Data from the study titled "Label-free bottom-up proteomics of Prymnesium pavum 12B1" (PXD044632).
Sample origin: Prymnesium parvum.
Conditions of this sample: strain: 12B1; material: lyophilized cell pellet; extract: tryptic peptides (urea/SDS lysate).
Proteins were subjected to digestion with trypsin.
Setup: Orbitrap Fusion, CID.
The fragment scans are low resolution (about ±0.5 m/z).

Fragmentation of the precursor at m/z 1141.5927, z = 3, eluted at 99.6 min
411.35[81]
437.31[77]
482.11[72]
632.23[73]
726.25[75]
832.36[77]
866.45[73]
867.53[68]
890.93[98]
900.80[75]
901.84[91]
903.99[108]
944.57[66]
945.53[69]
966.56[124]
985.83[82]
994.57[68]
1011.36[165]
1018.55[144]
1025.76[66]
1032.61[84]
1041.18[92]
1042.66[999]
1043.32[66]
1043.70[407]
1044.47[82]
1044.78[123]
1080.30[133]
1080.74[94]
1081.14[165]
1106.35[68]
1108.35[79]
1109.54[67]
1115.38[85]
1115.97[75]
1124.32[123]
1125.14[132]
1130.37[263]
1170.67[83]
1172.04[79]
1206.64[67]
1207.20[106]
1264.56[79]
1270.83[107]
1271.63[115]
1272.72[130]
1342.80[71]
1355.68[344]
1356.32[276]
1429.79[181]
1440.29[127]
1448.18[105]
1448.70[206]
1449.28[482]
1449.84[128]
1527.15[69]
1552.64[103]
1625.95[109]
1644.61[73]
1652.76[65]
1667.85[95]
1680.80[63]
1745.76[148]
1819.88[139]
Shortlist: {"ELEGVGEGLQDHPAVLVSYSATKPLSLTNEIR": "fairly high, 90%"}
PTMs: none | Formula: C150H244N40O51 | Calculated mass: 3421.7729 Da | Intensity explained: 34% | Cleavages seen: 13 of 31 | Species: Prymnesium parvum
Fragment matches:
411.35[81] "unassigned"
437.31[77] "unassigned"
482.11[72] "unassigned"
632.23[73] "y5"
726.25[75] "unassigned"
832.36[77] "y7"
866.45[73] "b9-H2O"
867.53[68] "unassigned"
890.93[98] "unassigned"
900.80[75] "unassigned"
901.84[91] "unassigned"
903.99[108] "y25+++"
944.57[66] "unassigned"
945.53[69] "y8"
966.56[124] "unassigned"
985.83[82] "unassigned"
994.57[68] "b10-H2O"
1011.36[165] "unassigned"
1018.55[144] "unassigned"
1025.76[66] "unassigned"
1032.61[84] "unassigned"
1041.18[92] "b20++"
1042.66[999] "y9"
1043.32[66] "unassigned"
1043.70[407] "unassigned"
1044.47[82] "unassigned"
1044.78[123] "unassigned"
1080.30[133] "y20++"
1080.74[94] "unassigned"
1081.14[165] "unassigned"
1106.35[68] "unassigned"
1108.35[79] "unassigned"
1109.54[67] "unassigned"
1115.38[85] "unassigned"
1115.97[75] "unassigned"
1124.32[123] "unassigned"
1125.14[132] "unassigned"
1130.37[263] "unassigned"
1170.67[83] "y10"
1172.04[79] "unassigned"
1206.64[67] "y22++"
1207.20[106] "unassigned"
1264.56[79] "b12"
1270.83[107] "unassigned"
1271.63[115] "y11"
1272.72[130] "unassigned"
1342.80[71] "y12"
1355.68[344] "y25++"
1356.32[276] "unassigned"
1429.79[181] "y13"
1440.29[127] "unassigned"
1448.18[105] "unassigned"
1448.70[206] "y27++"
1449.28[482] "unassigned"
1449.84[128] "unassigned"
1527.15[69] "unassigned"
1552.64[103] "unassigned"
1625.95[109] "unassigned"
1644.61[73] "b16"
1652.76[65] "unassigned"
1667.85[95] "unassigned"
1680.80[63] "unassigned"
1745.76[148] "unassigned"
1819.88[139] "unassigned"